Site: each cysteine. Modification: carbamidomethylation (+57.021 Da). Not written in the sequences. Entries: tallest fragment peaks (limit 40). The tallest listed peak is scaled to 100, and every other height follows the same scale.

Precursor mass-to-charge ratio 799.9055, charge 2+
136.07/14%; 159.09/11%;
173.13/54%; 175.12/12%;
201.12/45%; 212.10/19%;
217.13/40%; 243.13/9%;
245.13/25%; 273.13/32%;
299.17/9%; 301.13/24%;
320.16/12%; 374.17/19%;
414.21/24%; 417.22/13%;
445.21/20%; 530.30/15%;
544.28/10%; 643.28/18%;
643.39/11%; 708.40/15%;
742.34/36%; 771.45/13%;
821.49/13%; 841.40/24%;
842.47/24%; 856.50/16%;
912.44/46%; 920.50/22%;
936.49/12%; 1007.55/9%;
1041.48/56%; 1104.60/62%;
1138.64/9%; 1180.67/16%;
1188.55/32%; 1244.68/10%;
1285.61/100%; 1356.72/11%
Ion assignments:
ion	m/z
immonium Y	136.07
a2	173.13
b2	201.12
internal PF-CO	217.13
internal PF	245.13
internal PFE	374.17
internal PFEA	445.21
internal PFEAV	544.28
y5	742.34
y6	841.40
y7	912.44
y8	1041.48
y9	1188.55
y10	1285.61
Possible peptides:
1. SILPFEAVVCMYR(me) (0.25)
2. other (0.75)

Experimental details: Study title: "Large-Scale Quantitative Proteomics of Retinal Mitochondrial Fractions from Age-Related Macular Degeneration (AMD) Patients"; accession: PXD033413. Species of origin: Homo sapiens. The sample: material: retinal pigment epithelium, organelle-enriched fraction; clinical group: early AMD (Minnesota Grading System stage 2). enzyme=trypsin. Data were collected on Orbitrap Fusion Lumos.